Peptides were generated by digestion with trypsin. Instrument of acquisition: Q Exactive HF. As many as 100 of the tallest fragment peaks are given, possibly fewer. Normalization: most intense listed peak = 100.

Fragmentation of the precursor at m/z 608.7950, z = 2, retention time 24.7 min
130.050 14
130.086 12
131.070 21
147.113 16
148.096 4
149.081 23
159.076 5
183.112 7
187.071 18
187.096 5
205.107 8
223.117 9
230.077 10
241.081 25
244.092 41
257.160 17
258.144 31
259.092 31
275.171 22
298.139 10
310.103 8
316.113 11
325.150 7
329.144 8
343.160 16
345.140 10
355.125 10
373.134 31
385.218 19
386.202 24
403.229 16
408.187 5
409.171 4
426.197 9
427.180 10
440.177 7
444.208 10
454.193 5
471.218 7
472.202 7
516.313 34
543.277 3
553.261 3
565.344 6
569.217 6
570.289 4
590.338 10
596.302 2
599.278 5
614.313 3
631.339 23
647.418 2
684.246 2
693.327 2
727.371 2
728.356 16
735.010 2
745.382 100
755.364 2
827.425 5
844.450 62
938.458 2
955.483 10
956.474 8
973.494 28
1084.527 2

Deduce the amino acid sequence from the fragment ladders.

The precursor is at m/z 608.7950, its charge is 2+, and its neutral mass is 1215.575 Da.

With water plus a proton (19.018) as the starting point, the y ladder from the C-terminus reads:
y1 147.113: +128.095 = K
y2 275.171: +128.058 = Q
y3 403.229: +128.058 = Q
y4 516.313: +113.084 = L/I
y5 631.339: +115.026 = D
y6 745.382: +114.043 = N
y7 844.450: +99.068 = V
y8 973.494: +129.044 = E
Last y ion to MH+: 243.09 = a gap (could be D + Q, or E + N, or G + W, in either order)

From the N-terminus, the b series, with one proton (1.007) as its origin:
b? 244.092: +243.085 = a gap (could be D + Q, or E + N, or G + W, in either order)
b? 373.134: +129.042 = E
b? 472.202: +99.068 = V

Together the steps give [gap 243.085]EVNDLQQK, with each open stretch written as its mass. L stands for leucine or isoleucine, which have the same mass.

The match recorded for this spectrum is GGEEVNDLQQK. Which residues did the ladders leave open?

243.085 Da is GGE, whose residues add up to 243.086.
Its calculated mass is 1215.573 Da, and the precursor gives 1215.575.

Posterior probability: 0.99
Assignments:
m/z 745.382: y6
m/z 844.450: y7
m/z 244.092: b3
m/z 516.313: y4
m/z 373.134: b4
m/z 259.092: internal-EE
m/z 258.144: y2-NH3
m/z 973.494: y8
m/z 241.081: internal-EE-H2O
m/z 386.202: y3-NH3
m/z 631.339: y5
m/z 275.171: y2
m/z 385.218: y3-H2O
m/z 187.071: internal-GE
m/z 257.160: y2-H2O
m/z 728.356: y6-NH3
m/z 403.229: y3
m/z 343.160: internal-EVN
m/z 147.113: y1
m/z 130.086: y1-NH3
m/z 316.113: internal-GEE
m/z 345.140: a4
m/z 355.125: b4-H2O
m/z 444.208: a5
m/z 230.077: internal-ND
m/z 955.483: y8-H2O
m/z 956.474: y8-NH3
m/z 329.144: internal-VND
m/z 325.150: internal-EVN-H2O
m/z 472.202: b5
m/z 471.218: internal-NDLQ
m/z 569.217: b6-NH3
m/z 827.425: y7-NH3
m/z 454.193: b5-H2O
m/z 159.076: internal-GE-CO
m/z 614.313: y5-NH3
m/z 1084.527: y9-H2O
m/z 727.371: y6-H2O
m/z 684.246: b7-NH3